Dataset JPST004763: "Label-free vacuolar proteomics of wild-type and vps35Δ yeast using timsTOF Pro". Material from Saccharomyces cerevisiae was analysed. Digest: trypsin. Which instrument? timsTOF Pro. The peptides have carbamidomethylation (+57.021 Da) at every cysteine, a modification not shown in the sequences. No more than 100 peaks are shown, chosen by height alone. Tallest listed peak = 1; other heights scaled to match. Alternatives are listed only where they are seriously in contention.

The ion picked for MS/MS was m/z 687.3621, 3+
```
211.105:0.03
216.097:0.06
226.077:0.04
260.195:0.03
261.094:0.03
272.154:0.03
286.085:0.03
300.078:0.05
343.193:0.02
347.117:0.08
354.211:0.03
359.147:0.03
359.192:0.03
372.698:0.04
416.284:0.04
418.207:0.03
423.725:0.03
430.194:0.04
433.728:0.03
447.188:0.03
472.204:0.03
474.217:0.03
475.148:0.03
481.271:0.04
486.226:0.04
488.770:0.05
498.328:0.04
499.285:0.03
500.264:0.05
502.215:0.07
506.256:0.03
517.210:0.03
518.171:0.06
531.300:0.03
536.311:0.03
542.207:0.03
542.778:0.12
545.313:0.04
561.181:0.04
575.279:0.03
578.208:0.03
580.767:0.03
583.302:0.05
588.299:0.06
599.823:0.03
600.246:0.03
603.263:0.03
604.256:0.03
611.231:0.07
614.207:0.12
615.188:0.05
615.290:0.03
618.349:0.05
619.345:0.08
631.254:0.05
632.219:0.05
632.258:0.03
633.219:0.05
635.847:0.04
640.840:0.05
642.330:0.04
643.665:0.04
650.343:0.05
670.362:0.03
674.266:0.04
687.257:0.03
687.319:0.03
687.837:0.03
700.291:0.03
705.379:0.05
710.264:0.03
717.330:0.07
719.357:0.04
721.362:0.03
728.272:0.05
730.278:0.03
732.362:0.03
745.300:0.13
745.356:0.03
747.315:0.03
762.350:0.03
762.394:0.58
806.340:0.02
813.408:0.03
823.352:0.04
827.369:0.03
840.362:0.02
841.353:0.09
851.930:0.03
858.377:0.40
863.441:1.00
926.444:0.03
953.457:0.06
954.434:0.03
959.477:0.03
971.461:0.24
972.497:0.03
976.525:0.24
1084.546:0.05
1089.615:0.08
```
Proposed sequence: LINEDDSALLLTGSSDGVIK 99%
Calculated monoisotopic mass: 2059.0685 Da | Explained intensity: 52% | Bond coverage: 9 of 19 | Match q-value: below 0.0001 | Neutral mass: 2059.064 Da
Identified fragments: y2 at 260.195, y4 at 416.284, y6 at 618.349, y7 at 705.379, y8 at 762.394, y9 at 863.441, y10 at 976.525, y10++ at 488.770, y11 at 1089.615, y11++ at 545.313, b8 at 858.377, b9 at 971.461, b10 at 1084.546, y8-NH3 at 745.356, y8-H2O++ at 372.698, y11-H2O++ at 536.311, y17-NH3++ at 851.930, b8-H2O at 840.362, b8-NH3 at 841.353, b9-H2O at 953.457, b9-NH3 at 954.434, int GSSD at 347.117, int LTGS at 359.192, int INED at 472.204